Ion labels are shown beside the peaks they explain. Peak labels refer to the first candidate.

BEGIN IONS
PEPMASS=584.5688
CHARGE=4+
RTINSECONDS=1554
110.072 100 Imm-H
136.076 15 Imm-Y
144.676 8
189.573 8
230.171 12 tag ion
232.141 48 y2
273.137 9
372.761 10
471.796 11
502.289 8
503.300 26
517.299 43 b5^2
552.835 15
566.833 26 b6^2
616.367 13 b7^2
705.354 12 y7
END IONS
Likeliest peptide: [+229.1629]-K[+229.1629]GQTC[+57.0215]VVHYVGSLTDGR
Estimated probability: 90%
Chemical formula: C95[13C]8H169N27[15N]2O30S
Monoisotopic mass: 2334.2520 Da
Explained intensity: 74%
Cleavages seen: 5 of 16
Precursor neutral mass: 2334.246 Da
Order not shown by the fragments: K1-C5, H8-V10, G11-D15, G16-R17

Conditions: The sample comes from Danio rerio. Recorded for this sample: material: testis; time: 21 days exposure. Protein digestion was performed with trypsin. Which instrument? Q Exactive.